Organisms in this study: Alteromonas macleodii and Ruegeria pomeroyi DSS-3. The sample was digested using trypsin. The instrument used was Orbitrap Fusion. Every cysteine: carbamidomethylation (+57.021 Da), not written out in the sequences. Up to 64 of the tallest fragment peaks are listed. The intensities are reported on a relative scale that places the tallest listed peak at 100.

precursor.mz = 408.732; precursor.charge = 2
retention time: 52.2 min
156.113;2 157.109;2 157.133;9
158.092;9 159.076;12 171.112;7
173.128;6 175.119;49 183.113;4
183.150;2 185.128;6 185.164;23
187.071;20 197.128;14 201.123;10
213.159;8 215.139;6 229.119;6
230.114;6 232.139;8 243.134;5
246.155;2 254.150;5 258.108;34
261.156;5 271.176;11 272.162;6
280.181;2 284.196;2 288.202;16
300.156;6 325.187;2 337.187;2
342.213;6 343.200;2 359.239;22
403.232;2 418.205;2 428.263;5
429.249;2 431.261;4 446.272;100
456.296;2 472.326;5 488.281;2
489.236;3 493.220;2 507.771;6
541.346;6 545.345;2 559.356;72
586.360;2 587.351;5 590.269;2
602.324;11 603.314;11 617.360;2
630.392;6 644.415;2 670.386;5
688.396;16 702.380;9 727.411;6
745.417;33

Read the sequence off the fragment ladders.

Charge 2+ and m/z 408.732 put the neutral mass of the precursor at 815.449 Da.

y series read C-terminus first; origin at water plus a proton (19.018):
y1 175.119: +156.101 = R
y2 288.202: +113.083 = L/I
y3 359.239: +71.037 = A
y4 446.272: +87.033 = S
y5 559.356: +113.084 = L/I
y6 688.396: +129.040 = E
y7 745.417: +57.021 = G
Gap between the last y ion and the whole peptide (MH+): 71.04 = A

AGELSAIR, calculated mass 815.450 Da, is the peptide that was matched. Caveat: nothing in these steps tells L from I.

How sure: almost certain
Fragment assignments: 446.272 (y4); 559.356 (y5); 175.119 (y1); 258.108 (b3); 745.417 (y7); 359.239 (y3); 187.071 (GE internal); 288.202 (y2); 688.396 (y6); 159.076 (SA internal); 271.176 (y2-NH3); 201.123 (LS internal); 157.133 (AI-CO internal); 158.092 (y1-NH3); 215.139 (EL-CO internal); 185.128 (AI internal); 300.156 (GEL internal); 173.128 (LS-CO internal); 541.346 (y5-H2O); 272.162 (LSA internal); 342.213 (y3-NH3); 230.114 (a3); 727.411 (y7-H2O); 254.150 (LSA-H2O internal); 670.386 (y6-H2O); 243.134 (EL internal); 428.263 (y4-H2O); 183.113 (LS-H2O internal); 429.249 (y4-NH3); 157.109 (y1-H2O); 280.181 (y5++)